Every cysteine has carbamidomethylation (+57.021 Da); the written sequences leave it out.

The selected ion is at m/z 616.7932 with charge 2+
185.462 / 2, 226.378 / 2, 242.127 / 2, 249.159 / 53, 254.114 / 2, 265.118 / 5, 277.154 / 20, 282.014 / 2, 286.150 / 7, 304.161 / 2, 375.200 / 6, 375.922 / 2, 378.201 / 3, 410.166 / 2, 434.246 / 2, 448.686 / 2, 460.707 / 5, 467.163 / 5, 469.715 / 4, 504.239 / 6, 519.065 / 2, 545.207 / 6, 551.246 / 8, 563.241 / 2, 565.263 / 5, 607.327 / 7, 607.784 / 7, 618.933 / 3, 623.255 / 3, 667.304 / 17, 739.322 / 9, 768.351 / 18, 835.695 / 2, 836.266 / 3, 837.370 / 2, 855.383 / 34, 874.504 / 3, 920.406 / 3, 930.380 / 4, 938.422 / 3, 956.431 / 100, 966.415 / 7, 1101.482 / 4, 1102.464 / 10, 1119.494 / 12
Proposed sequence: LYTSTYEAER
Confidence in the match: 99%
Modified residues: none | Precursor mass error: -0.2 ppm | Share of listed intensity explained: 79% | Cleavages seen: 8 of 9 | From protein: Nucleoporin NSP1 (NSP1, G0SBQ3) | Taxon: Chaetomium thermophilum | Precursor neutral mass: 1231.572 Da
Interpreted peaks: y8 956.43; a2 249.16; y7 855.38; b2 277.15; y6 768.35; y5 667.30; y9 1119.49; y9-NH3 1102.46; y9-H2O^2+ 551.25; y2-H2O 286.15; prec-H2O^2+ 607.78; y4 504.24; y3 375.20; YT internal 265.12; y9-H2O 1101.48; y8-H2O^2+ 469.72; b3 378.20; y8-H2O 938.42; y2 304.16; y7-H2O 837.37

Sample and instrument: Source species: Thermochaetoides thermophila. Sample conditions: material: purified mitochondrial complex I. The digesting enzyme was trypsin. Peptides were fragmented with HCD and the spectra were recorded on Orbitrap Fusion Lumos.